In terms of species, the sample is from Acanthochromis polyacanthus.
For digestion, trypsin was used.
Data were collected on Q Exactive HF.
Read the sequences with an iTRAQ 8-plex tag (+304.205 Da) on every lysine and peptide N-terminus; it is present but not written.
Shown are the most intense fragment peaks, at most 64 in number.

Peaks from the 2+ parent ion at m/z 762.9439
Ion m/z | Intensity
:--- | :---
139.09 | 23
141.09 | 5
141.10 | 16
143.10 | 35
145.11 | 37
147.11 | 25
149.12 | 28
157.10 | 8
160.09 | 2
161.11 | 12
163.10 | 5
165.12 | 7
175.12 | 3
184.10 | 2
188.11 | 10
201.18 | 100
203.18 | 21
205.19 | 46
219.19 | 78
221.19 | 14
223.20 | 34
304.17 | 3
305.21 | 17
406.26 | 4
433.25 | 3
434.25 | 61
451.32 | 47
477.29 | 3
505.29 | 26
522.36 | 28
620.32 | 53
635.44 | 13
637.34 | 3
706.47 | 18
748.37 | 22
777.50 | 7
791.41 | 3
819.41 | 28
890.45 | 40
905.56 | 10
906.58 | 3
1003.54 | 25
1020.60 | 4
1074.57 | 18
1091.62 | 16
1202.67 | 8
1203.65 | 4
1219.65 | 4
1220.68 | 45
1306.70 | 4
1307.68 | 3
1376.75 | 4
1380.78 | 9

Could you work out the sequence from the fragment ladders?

Precursor at m/z 762.9439 and 2+, hence neutral mass 1523.873 Da.

y ladder from the C-terminus, baseline water + proton = 19.018:
y1 451.32: +432.30 = K(+304.21)
y2 522.36: +71.04 = A
y3 635.44: +113.08 = L/I
y4 706.47: +71.03 = A
y5 777.50: +71.03 = A
y6 905.56: +128.06 = Q
y7 1020.60: +115.04 = D
y8 1091.62: +71.02 = A
MH+ - last y ion: 433.26 = E with the terminal +304.21

b series, read from the N-terminus, starting from a proton (1.007):
b1 434.25: +433.24 = E with the terminal +304.21
b2 505.29: +71.04 = A
b3 620.32: +115.03 = D
b4 748.37: +128.05 = Q
b5 819.41: +71.04 = A
b6 890.45: +71.04 = A
b7 1003.54: +113.09 = L/I
b8 1074.57: +71.03 = A
From: last b ion; to: whole peptide (MH+ - H2O); difference: 432.30 = K(+304.21)

The spectrum is assigned to EADQAALAK, calculated mass 1523.877 Da. The ladders do not distinguish L from I.

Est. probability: 0.99
Peaks accounted for:
305.21	tag ion
406.26	a1
434.25	b1
451.32	y1
477.29	a2
505.29	b2
522.36	y2
620.32	b3
635.44	y3
706.47	y4
748.37	b4
777.50	y5
819.41	b5
890.45	b6
905.56	y6
1003.54	b7
1020.60	y7
1074.57	b8
1091.62	y8